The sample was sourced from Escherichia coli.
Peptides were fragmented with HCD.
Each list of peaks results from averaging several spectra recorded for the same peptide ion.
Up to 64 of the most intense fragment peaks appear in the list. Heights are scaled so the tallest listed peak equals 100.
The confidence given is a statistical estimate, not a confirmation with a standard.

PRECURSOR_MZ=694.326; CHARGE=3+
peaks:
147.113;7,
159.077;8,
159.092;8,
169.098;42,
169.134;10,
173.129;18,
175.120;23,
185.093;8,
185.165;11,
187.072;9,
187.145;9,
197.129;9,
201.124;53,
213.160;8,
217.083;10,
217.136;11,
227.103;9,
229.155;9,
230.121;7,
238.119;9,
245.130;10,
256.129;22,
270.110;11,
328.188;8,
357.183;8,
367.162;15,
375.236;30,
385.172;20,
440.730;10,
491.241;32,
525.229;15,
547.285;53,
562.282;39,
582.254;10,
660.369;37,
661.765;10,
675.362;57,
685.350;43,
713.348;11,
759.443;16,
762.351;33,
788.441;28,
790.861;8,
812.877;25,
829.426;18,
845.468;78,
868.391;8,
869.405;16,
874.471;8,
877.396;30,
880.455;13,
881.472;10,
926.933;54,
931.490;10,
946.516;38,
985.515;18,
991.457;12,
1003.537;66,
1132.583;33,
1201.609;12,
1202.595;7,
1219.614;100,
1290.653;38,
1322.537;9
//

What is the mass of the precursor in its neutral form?
From (m/z − 1.00728) × 3 we get 2079.956 Da.

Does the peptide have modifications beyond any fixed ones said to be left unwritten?
Yes, it bears a sodium ion in place of a proton on E8.

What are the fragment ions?
175.12: y1 +R | 375.24: y3 +LS | 547.29: y5 +GD | 660.37: y6 +I | 759.44: y7 +V | 874.47: y8 +D | 931.49: y9 +G | 762.35: y14++ | 812.88: y15++ +T | 877.40: y16++ +E | 926.93: y17++ +V | 991.46: y18++ +E | 328.19: b3 +VEV | 1322.54: b12 | 868.39: y16-H2O++ | 201.12: a2

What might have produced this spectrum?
{"VEVETPEENTGDVIGDLSR plus a sodium ion in place of a proton (+21.982 Da), site not determined": "firm"}

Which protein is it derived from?
Elongation factor G (fusA, P0A6M8), residues 619 to 637.

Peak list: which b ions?
b3 and b12.

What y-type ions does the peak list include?
y1, y3, y5, y6, y7, y8, y9, y14, y15, y16, y17 and y18.

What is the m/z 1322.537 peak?
It is b12 at m/z 1322.537: the first 12 residues (VEVETPEENTGD), charge 1+.